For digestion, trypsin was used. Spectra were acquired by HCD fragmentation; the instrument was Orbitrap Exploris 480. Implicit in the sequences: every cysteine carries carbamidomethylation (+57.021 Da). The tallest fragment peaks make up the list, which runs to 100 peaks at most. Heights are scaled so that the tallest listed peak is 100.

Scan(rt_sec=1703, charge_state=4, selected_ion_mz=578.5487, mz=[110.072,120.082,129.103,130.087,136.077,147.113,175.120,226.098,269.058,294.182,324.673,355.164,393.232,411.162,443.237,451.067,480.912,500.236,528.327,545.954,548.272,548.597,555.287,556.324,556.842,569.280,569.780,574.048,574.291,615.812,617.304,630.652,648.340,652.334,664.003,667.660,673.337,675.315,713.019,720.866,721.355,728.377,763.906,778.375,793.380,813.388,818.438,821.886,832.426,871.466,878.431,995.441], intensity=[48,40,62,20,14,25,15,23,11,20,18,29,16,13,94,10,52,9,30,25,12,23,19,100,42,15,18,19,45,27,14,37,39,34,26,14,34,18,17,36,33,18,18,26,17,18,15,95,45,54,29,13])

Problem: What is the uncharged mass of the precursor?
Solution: From (m/z − 1.00728) × 4 we get 2310.166 Da.

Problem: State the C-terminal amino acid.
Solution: Lysine (K).

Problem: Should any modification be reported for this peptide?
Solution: No, there is none to report.

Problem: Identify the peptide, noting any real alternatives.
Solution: RASQILSDHAYRQHPEQFK (prob. 0.99)

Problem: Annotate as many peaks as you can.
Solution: imm(H) at 110.072, imm(F) at 120.082, y(1)-H2O+ at 129.103, y(1)-NH3+ at 130.087, imm(Y) at 136.077, y(1)+ at 147.113, y(2)+ at 294.182, y(5)++ at 324.673, int. PEQ at 355.164, int. SDHA at 411.162, b(4)+ at 443.237, y(11)+++ at 480.912, a(5)+ at 528.327, y(13)+++ at 548.272, b(14)+++ at 555.287, b(5)+ at 556.324, parent-H2O++++ at 574.048, parent-NH3++++ at 574.291, b(16)+++ at 630.652, y(5)+ at 648.340, y(10)++ at 652.334, b(17)+++ at 673.337, y(11)++ at 720.866, b(13)++ at 763.906, y(12)++ at 778.375, y(13)-NH3++ at 813.388, y(13)++ at 821.886, b(14)++ at 832.426, b(8)+ at 871.466, y(14)++ at 878.431

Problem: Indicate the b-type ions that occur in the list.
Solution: b4, b5, b8, b13, b14, b16 and b17.

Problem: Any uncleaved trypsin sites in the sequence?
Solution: n = 2; after R1 and R12.